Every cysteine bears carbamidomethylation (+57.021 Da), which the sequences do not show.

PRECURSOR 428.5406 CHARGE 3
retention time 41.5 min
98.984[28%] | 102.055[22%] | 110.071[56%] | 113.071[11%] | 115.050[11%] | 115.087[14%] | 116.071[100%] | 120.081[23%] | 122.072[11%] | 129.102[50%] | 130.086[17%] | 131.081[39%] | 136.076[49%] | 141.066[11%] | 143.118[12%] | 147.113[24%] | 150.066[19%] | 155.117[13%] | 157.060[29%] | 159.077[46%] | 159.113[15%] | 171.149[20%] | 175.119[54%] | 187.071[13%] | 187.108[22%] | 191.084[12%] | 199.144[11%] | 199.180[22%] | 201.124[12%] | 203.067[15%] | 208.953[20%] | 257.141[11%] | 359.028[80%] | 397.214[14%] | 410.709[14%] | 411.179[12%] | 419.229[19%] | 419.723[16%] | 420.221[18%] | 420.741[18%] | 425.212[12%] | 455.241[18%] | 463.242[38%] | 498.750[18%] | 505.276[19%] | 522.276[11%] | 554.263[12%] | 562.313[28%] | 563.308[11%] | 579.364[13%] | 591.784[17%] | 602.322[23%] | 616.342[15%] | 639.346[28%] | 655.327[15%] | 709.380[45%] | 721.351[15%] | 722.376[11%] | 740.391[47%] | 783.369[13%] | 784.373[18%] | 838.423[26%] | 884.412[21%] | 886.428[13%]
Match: TGESAEFVCKR (0.99)
PTMs: only the fixed ones
Molecular formula: C53H86N16O19S
Error: +1.9 ppm
Share of listed intensity explained: 26%
Bonds covered: 8 of 10
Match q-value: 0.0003
Protein: Complement factor H-related protein 1 (CFHR1, Q03591)
Residues: 292-302
Neutral mass: 1282.600 Da
Identified fragments: 175.119 = y1, 159.077 = b2, 709.380 = y5, 131.081 = a2, 463.242 = y3, 562.313 = y4, 838.423 = y6, 120.081 = immonium F, 102.055 = immonium E, 498.750 = y8^2, 591.784 = y10^2, 410.709 = y6-H2O^2, 554.263 = y9-H2O^2, 141.066 = b2-H2O

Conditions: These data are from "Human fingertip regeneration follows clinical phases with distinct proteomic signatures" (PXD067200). Sample from Homo sapiens. Protein cleavage by trypsin. Acquisition instrument: Q Exactive HF.